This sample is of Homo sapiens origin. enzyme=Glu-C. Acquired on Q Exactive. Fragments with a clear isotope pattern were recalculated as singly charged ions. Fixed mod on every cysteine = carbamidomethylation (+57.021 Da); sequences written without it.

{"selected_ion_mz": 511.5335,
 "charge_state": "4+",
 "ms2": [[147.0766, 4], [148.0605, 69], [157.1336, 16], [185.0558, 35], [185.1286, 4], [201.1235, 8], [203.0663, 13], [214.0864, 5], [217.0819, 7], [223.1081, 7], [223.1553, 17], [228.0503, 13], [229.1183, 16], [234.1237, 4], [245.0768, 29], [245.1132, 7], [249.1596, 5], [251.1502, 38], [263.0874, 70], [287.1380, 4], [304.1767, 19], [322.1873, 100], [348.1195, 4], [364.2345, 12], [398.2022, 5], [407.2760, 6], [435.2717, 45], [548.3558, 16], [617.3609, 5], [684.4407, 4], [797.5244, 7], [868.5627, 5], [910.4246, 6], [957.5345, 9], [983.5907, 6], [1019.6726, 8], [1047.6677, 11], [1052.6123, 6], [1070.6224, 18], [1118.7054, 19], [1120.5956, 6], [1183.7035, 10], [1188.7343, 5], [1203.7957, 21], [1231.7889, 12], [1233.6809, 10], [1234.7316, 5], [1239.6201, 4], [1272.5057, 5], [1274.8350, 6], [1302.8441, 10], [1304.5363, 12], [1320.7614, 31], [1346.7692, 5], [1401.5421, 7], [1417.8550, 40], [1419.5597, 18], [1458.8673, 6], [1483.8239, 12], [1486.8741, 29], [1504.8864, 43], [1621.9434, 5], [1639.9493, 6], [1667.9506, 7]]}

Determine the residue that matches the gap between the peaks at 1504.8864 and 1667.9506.
The gap equals 163.0642 and corresponds to tyrosine (Y), which has a residue mass of 163.0633.

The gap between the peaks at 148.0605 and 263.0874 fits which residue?
The difference is 115.0269, which corresponds to aspartate (D), residue mass 115.0269.

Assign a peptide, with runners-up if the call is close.
  AIHIIKKLGGSLADSYLDE (0.99)

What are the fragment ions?
148.06: y1
263.09: y2
185.13: b2
322.19: b3
435.27: b4
548.36: b5
1118.71: b11
1231.79: b12
1417.86: b14
1504.89: b15
1667.95: b16
245.08: y2-H2O
304.18: b3-H2O
1486.87: b15-H2O
157.13: a2
407.28: a4
1203.80: a12
1639.95: a16
185.06: DS-H2O internal
201.12: SL internal
203.07: DS internal
223.16: IH-CO internal
229.12: LD internal
251.15: IH internal
364.23: IHI internal

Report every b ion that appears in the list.
b2, b3, b4, b5, b11, b12, b14, b15 and b16.